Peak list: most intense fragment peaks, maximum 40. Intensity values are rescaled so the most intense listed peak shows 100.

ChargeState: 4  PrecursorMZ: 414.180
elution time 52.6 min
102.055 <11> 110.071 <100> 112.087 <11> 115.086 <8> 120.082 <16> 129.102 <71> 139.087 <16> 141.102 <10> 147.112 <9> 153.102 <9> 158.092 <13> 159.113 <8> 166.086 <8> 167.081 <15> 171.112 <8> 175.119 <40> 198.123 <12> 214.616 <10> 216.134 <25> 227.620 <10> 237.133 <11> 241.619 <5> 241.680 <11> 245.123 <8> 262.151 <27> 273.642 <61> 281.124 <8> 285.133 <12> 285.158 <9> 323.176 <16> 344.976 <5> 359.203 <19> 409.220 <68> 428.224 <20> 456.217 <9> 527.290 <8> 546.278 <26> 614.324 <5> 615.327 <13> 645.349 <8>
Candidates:
* SKS(+79.97)PNNEGDVHFSR (85%)
* S(+79.97)KSPNNEGDVHFSR (10%)
Localization is not certain.
PTMs: phosphorylation on S3
Elemental formula: C65H101N22O27P
Theoretical neutral mass: 1652.6944 Da
Matched intensity: 63%
Backbone bonds with an ion: 6 of 13
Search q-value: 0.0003
Source protein: Zinc finger and BTB domain-containing protein 38 (ZBTB38, Q8NAP3)
Protein positions: 307-320
Protein's organism: Homo sapiens
Measured neutral mass: 1652.691 Da
Peaks accounted for (first sequence): 110.07 = H immonium, 409.22 = y3, 273.64 = y4++, 175.12 = y1, 262.15 = y2, 546.28 = y4, 216.13 = b2, 323.18 = y5++, 120.08 = F immonium, 158.09 = y1-NH3, 285.13 = internal-HF, 198.12 = b2-H2O, 102.06 = E immonium, 112.09 = R-NH3 immonium, 237.13 = internal-VH, 285.16 = b3-H3PO4, 245.12 = y2-NH3, 645.35 = y5

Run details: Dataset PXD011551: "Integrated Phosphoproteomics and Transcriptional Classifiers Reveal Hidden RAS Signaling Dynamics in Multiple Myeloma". Material from Homo sapiens was analysed. Proteins were digested with trypsin. Note that the data were acquired on Q Exactive Plus with HCD fragmentation.